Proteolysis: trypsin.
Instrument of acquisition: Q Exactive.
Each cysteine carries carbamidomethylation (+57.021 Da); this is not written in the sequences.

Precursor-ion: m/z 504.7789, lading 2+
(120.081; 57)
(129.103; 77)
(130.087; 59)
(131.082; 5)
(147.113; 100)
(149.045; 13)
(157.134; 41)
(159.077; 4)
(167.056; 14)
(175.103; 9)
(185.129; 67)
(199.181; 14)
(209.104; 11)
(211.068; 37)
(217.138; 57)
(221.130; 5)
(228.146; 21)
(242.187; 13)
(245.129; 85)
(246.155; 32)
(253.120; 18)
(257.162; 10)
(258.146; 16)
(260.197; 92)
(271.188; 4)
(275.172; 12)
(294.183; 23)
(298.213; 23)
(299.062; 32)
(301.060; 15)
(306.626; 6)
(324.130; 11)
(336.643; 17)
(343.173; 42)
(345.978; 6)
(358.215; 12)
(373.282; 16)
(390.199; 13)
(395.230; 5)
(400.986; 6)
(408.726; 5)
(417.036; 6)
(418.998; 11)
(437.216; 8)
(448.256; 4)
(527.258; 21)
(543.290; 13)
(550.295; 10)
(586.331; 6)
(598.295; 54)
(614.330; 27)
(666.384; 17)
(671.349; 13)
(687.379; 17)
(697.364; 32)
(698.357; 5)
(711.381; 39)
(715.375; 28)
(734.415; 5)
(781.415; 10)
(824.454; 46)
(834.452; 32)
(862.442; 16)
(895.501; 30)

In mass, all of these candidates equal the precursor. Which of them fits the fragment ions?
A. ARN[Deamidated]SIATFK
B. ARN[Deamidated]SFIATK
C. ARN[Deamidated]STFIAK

It's A: ARN[Deamidated]SIATFK. For the b and y ions, the match counts are 11 for A, 6 for B and 6 for C.

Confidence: confident
Annotation: 147.11 [y1] | 129.10 [y1-H2O] | 130.09 [y1-NH3] | 120.08 [Imm-F] | 343.17 [b3] | 697.36 [b7-H2O] | 834.45 [a8] | 715.38 [b7] | 614.33 [b6] | 294.18 [y2] | 228.15 [b2] | 687.38 [a7] | 666.38 [y6] | 862.44 [b8] | 543.29 [b5] | 781.42 [y7] | 586.33 [a6] | 395.23 [y3] | 448.26 [y4-H2O]